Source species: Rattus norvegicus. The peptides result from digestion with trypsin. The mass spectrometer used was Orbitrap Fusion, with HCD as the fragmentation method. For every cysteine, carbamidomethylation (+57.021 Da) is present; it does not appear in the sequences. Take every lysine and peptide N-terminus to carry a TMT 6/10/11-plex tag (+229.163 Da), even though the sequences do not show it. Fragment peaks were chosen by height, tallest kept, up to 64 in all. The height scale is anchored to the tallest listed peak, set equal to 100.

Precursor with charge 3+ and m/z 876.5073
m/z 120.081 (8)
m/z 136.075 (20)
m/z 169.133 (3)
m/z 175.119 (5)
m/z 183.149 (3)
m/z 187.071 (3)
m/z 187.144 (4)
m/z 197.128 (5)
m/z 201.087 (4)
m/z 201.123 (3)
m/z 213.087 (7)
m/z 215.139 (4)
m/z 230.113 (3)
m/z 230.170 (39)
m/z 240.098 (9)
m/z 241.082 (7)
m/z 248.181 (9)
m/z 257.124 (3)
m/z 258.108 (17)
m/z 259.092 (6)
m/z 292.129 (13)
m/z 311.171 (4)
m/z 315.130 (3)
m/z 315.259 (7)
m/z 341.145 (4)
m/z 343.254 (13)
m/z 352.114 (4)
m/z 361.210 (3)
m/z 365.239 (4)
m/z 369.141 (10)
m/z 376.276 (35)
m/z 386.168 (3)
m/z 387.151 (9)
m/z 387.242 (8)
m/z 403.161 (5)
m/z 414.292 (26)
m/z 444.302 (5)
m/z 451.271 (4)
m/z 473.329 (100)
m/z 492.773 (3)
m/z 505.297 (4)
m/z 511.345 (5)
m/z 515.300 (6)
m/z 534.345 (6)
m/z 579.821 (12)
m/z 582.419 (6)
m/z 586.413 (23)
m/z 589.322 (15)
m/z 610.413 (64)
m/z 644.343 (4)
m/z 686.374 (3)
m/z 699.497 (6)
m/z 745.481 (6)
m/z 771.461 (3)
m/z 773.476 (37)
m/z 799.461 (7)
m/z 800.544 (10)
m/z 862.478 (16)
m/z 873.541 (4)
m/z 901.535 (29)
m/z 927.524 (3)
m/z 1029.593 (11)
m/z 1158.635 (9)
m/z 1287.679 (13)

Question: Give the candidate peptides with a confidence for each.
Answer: IAPVYQQEEIAEGAVTILPK
Match confidence: 99%

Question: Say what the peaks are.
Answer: 473.329: y2, 610.413: b4, 230.170: tag ion, 773.476: b5, 376.276: y1, 901.535: b6, 414.292: b2, 586.413: y3, 136.075: immonium Y, 258.108: int(QE), 343.254: b1, 292.129: int(YQ), 1287.679: b9, 1029.593: b7, 369.141: int(QEE-H2O), 800.544: y5, 240.098: int(QE-H2O), 387.151: int(QEE), 1158.635: b8, 241.082: int(EE-H2O), 315.259: a1, 745.481: a5, 582.419: a4, 259.092: int(EE), 699.497: y4, 511.345: b3, 197.128: int(PV), 187.144: int(TI-CO), 201.087: int(AE), 873.541: a6, 215.139: int(TI), 187.071: int(EG), 257.124: int(QQ), 169.133: int(PV-CO), 230.113: int(QE-CO), 386.168: int(QQE), 201.123: int(VT)

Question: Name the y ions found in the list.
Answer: y1, y2, y3, y4 and y5.

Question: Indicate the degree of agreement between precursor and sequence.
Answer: The calculated m/z comes out at 876.5069, for an error of +0.5 ppm.

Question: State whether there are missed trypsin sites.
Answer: None present.

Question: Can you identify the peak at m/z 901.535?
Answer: m/z 901.535 is assigned as b6, that is, the first 6 residues (IAPVYQ), charge 1+.